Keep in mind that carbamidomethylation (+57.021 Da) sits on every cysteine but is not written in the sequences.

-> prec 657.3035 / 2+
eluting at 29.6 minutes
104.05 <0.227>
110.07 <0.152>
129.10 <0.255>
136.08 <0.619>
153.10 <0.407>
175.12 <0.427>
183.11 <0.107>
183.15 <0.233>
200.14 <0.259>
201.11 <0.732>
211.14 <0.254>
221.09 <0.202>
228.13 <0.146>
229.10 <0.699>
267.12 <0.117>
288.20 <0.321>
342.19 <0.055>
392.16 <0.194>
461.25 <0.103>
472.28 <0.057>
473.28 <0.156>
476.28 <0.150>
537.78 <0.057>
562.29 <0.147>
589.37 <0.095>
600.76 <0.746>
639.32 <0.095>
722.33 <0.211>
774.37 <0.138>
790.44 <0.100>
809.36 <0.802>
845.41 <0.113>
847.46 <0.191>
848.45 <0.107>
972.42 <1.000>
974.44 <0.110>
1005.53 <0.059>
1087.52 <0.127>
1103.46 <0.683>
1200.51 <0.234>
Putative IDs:
1. IPMYSCTTANR (very high)
Formula: C54H88N16O18S2 | Precursor error: +1.6 ppm | Bond coverage: 8 of 10 | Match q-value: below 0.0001 | Protein match: [acyl-carrier-protein] S-malonyltransferase (fabD, Q1D5F1) | Protein's organism: Myxococcus xanthus | Measured neutral mass: 1312.592 Da
Peak labels: 104.05 -> M immonium, 136.08 -> Y immonium, 175.12 -> y1, 183.15 -> a2, 201.11 -> internal PM-CO, 211.14 -> b2, 229.10 -> internal PM, 342.19 -> b3, 392.16 -> internal PMY, 461.25 -> y4, 562.29 -> y5, 600.76 -> y10²⁺, 722.33 -> y6, 809.36 -> y7, 972.42 -> y8, 1103.46 -> y9, 1200.51 -> y10

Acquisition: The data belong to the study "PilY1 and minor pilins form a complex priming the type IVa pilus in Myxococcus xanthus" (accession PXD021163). Material from Myxococcus xanthus DK 1622 was analysed. Experimental condition: strain: DK1622 derivative. The proteins had been digested by trypsin. MS/MS acquired on Q Exactive.